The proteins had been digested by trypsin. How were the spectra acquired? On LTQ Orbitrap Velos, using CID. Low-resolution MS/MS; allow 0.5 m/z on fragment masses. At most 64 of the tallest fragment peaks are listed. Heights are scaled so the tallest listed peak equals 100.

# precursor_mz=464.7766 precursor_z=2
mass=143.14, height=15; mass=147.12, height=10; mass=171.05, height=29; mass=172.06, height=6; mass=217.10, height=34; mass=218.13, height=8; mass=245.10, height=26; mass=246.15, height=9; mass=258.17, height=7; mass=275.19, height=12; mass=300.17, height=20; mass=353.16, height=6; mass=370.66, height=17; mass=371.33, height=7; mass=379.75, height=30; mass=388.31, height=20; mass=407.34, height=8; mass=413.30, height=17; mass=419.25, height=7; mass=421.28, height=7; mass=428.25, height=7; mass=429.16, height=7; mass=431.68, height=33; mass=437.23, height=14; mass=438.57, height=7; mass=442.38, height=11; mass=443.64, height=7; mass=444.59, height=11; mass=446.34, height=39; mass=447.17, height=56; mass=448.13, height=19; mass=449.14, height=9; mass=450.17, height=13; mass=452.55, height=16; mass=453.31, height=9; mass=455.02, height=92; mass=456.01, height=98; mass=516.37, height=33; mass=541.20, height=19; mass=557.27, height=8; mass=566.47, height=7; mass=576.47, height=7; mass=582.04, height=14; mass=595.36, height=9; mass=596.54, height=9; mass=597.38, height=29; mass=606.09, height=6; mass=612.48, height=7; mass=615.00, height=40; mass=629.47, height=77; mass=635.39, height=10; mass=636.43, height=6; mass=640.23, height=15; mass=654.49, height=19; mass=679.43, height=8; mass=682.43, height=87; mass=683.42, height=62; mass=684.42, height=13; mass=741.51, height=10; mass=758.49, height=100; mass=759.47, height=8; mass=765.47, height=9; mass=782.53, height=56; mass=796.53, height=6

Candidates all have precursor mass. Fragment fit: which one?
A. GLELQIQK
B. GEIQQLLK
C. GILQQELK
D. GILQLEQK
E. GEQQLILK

Answer: A

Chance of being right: 0.99
Peak assignments: 147.12 (y1 +K) | 275.19 (y2 +Q) | 388.31 (y3 +I) | 516.37 (y4 +Q) | 629.47 (y5 +L) | 758.49 (y6 +E) | 379.75 (y6^2) | 171.05 (b2 +GL) | 300.17 (b3 +E) | 413.30 (b4 +L) | 541.20 (b5 +Q) | 654.49 (b6 +I) | 782.53 (b7 +Q) | 258.17 (y2-NH3) | 371.33 (y3-NH3) | 612.48 (y5-NH3) | 741.51 (y6-NH3) | 765.47 (b7-NH3) | 143.14 (a2) | 456.01 (p-H2O^2) | 759.47 (y6 13C)